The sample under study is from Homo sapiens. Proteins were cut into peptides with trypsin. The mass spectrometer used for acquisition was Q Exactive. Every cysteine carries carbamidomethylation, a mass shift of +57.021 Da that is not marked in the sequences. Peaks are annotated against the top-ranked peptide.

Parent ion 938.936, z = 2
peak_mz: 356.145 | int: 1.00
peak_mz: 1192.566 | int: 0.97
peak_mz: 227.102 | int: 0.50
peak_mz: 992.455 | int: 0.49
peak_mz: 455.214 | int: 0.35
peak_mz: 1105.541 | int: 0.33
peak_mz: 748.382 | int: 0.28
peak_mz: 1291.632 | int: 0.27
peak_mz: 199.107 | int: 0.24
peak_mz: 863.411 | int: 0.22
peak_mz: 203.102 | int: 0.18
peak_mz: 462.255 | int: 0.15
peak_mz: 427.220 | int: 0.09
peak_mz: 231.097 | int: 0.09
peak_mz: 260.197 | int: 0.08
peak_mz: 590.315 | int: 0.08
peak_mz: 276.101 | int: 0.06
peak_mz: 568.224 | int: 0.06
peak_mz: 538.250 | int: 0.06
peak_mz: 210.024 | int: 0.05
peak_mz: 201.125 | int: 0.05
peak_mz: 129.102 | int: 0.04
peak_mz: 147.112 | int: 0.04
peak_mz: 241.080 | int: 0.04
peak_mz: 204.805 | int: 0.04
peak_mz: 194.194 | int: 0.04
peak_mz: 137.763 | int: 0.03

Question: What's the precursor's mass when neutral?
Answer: Mass (neutral) 1875.857 Da, computed as (m/z − 1.00728) × 2.

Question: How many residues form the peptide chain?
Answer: Its length is 17 residues.

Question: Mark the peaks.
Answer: 147.112 = y1; 260.197 = y2; 462.255 = y4; 590.315 = y5; 748.382 = y7; 863.411 = y8; 992.455 = y9; 1105.541 = y10; 1192.566 = y11; 1291.632 = y12; 231.097 = b2; 129.102 = y1-H2O; 568.224 = b5-H2O; 203.102 = a2; 199.107 = EP-CO internal; 201.125 = SI internal; 227.102 = EP internal; 356.145 = EPE internal; 455.214 = PEEV internal

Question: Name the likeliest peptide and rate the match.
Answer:
* TEPEEVSIEDSAQSDLK (99%)

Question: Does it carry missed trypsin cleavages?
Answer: None.